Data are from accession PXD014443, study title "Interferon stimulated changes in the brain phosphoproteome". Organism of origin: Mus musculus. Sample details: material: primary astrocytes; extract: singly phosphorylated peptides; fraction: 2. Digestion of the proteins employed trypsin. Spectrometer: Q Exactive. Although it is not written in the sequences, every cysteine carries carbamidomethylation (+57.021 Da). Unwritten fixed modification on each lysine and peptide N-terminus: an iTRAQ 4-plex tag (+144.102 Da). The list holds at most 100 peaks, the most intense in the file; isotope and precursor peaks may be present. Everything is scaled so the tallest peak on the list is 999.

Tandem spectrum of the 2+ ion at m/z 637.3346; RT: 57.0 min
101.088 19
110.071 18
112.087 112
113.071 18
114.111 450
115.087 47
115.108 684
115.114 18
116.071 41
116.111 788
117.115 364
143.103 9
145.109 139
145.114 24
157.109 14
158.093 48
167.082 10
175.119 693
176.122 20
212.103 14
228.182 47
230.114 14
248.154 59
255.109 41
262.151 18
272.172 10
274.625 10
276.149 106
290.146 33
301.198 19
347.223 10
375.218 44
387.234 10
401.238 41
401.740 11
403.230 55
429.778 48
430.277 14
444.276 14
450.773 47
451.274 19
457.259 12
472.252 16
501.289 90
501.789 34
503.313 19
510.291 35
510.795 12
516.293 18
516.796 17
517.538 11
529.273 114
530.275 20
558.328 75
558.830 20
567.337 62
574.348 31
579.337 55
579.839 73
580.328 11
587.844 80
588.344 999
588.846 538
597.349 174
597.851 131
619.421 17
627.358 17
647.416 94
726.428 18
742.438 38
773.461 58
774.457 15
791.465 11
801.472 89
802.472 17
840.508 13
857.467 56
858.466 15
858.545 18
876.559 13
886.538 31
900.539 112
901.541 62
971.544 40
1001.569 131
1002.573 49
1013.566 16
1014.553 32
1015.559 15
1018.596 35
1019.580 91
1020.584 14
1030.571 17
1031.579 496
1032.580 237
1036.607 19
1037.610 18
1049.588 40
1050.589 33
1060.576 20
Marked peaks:
* 588.344 = precursor-98^2
* 116.111 = reporter
* 175.119 = y1
* 115.108 = reporter
* 588.846 = precursor-98^2 isotope
* 114.111 = reporter
* 117.115 = reporter
* 145.109 = cleaved tag
* 1001.569 = b7-98
* 529.273 = y5-98
* 900.539 = y7-98
* 112.087 = R-17 immonium
* 276.149 = b1
* 647.416 = b3
* 501.289 = b7-98^2
* 801.472 = y6-98
* 901.541 = y7-98 isotope
* 248.154 = a1
* 773.461 = b5-98
* 403.230 = y3
* 1002.573 = b7-98 isotope
* 158.093 = y1-17
* 450.773 = y7-98^2
* 375.218 = b2
* 401.238 = y6-98^2
* 501.789 = b7-98^2 isotope
* 290.146 = y2
* 886.538 = b6-98
* 176.122 = y1 isotope
* 530.275 = y5-98 isotope
* 451.274 = y7-98^2 isotope
* 115.114 = reporter
* 619.421 = a3
* 802.472 = y6-98 isotope
* 472.252 = y4-98
* 157.109 = y1-18
* 401.740 = y6-98^2 isotope
* 347.223 = a2
* 387.234 = b5-98^2
Possible sequences:
1. MVKGS(+79.97)IDR, 0.99
Chemical formula: C45[13C]6H93N14[15N]2O17PS
Calculated mass: 1272.6505 Da
Precursor error: +3.3 ppm
Share of listed intensity explained: 70%
Cleavages seen: 6 of 7
Protein: AP-3 complex subunit delta-1 (Ap3d1, O54774)
Species: Mus musculus
Order not shown by the fragments: G4-S5